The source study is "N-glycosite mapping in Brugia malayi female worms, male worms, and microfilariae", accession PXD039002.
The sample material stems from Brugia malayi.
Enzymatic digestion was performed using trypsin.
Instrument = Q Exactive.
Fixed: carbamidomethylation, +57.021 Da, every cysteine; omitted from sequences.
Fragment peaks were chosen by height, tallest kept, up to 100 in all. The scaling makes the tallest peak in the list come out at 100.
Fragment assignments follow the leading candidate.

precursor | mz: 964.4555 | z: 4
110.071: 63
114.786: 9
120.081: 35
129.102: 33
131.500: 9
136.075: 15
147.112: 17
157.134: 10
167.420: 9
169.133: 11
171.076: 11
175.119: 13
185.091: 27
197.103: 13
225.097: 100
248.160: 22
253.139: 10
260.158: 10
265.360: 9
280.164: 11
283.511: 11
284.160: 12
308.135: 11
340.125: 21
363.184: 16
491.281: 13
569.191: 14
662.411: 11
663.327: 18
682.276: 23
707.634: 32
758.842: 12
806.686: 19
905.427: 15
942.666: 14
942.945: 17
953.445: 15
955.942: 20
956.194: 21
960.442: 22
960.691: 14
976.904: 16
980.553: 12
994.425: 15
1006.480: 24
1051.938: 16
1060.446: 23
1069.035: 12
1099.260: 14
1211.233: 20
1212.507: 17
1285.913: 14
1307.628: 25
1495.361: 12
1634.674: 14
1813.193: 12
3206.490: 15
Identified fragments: 110.071 -> immonium H; 129.102 -> y1-H2O; 147.112 -> y1; 197.103 -> a2; 225.097 -> b2; 248.160 -> y2; 340.125 -> b3; 363.184 -> y3; 491.281 -> y4; 569.191 -> b5; 663.327 -> y6; 682.276 -> b6; 905.427 -> y8; 994.425 -> b19-H2O++; 1006.480 -> y9; 1051.938 -> b20-NH3++; 1060.446 -> b20++; 1212.507 -> b12; 1307.628 -> y12
ID: SHDDNLTGGSIDTHHSTETNITTITTVTNQGDKDTK, probability 90%
PTMs: none | Formula: C156H252N48O66 | Matched intensity: 47% | Backbone bonds with an ion: 14 of 35 | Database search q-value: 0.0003 | Order not shown by the fragments: S1-H2, D4-N5, T7-D12, T13-N20, I21-I24, T25-V27, N29-Q30, G31-D32